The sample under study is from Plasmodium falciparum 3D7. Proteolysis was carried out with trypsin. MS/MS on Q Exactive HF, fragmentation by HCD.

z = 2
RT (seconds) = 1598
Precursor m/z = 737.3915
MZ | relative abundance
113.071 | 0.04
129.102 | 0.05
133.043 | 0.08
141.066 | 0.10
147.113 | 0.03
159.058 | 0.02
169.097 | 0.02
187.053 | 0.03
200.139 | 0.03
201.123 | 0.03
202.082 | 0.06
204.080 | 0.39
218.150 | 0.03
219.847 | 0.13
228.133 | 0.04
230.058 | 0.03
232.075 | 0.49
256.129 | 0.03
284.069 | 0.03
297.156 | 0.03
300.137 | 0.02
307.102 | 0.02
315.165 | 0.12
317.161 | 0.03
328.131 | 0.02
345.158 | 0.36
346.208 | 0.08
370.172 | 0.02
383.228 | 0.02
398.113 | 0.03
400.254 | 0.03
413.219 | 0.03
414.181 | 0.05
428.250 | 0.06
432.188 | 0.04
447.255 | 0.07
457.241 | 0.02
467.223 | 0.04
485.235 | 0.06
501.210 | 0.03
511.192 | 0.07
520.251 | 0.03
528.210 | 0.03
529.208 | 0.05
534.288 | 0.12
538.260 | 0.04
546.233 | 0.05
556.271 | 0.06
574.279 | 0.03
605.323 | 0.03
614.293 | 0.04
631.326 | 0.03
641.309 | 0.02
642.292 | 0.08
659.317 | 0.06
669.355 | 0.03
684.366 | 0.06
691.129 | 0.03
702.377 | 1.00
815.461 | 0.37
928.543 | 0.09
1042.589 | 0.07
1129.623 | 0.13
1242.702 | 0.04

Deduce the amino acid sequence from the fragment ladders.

The precursor ion at m/z 737.3915 carries charge 2+, so its neutral mass is 1472.768 Da.

y ladder (C-terminus first), start = water + proton (19.018):
y1 147.113: +128.095 = K
y2 218.150: +71.037 = A
y? 346.208: +128.058 = a gap, perhaps Q, or A + G
y? 447.255: +101.047 = T
y? 534.288: +87.033 = S
y? 605.323: +71.035 = A
y? 702.377: +97.054 = P
y? 815.461: +113.084 = L/I
y? 928.543: +113.082 = L/I
y? 1042.589: +114.046 = N
y? 1129.623: +87.034 = S
y? 1242.702: +113.079 = L/I
Spacing between the final y ion and MH+: 231.07 = a gap, perhaps A + C(+57.02)

b series (read from the N-terminus; start 1.007, a proton):
b2 232.075: +231.068 = a gap, perhaps A + C(+57.02)
b3 345.158: +113.083 = L/I
b4 432.188: +87.030 = S
b5 546.233: +114.045 = N
b6 659.317: +113.084 = L/I

Result: [231.068 Da]LSNLLPAST[128.058 Da]AK, incomplete where a mass is shown. Mass does not tell L from I, so L stands for either.

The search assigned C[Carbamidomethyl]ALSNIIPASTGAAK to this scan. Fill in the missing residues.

C[Carbamidomethyl]A accounts for the 231.068 gap (calc. 231.068).
GA accounts for the 128.058 gap (calc. 128.059).
The peptide's calculated mass is 1472.766 Da.

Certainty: 99%
Ion assignments: 147.113 (y1 +K); 218.150 (y2 +A); 346.208 (y4 +GA); 447.255 (y5 +T); 534.288 (y6 +S); 605.323 (y7 +A); 702.377 (y8 +P); 815.461 (y9 +I); 928.543 (y10 +I); 1042.589 (y11 +N); 1129.623 (y12 +S); 1242.702 (y13 +L); 232.075 (b2 +C[Carbamidomethyl]A); 345.158 (b3 +L); 432.188 (b4 +S); 546.233 (b5 +N); 659.317 (b6 +I); 129.102 (y1-H2O); 200.139 (y2-H2O); 201.123 (y2-NH3); 684.366 (y8-H2O); 414.181 (b4-H2O); 529.208 (b5-NH3); 641.309 (b6-H2O); 642.292 (b6-NH3); 133.043 (a1); 204.080 (a2); 317.161 (a3); 631.326 (a6); 169.097 (internal PA); 202.082 (internal SN); 228.133 (internal NI); 256.129 (internal PAS); 297.156 (internal LSN-H2O); 315.165 (internal LSN); 428.250 (internal LSNI); 485.235 (internal PASTGA)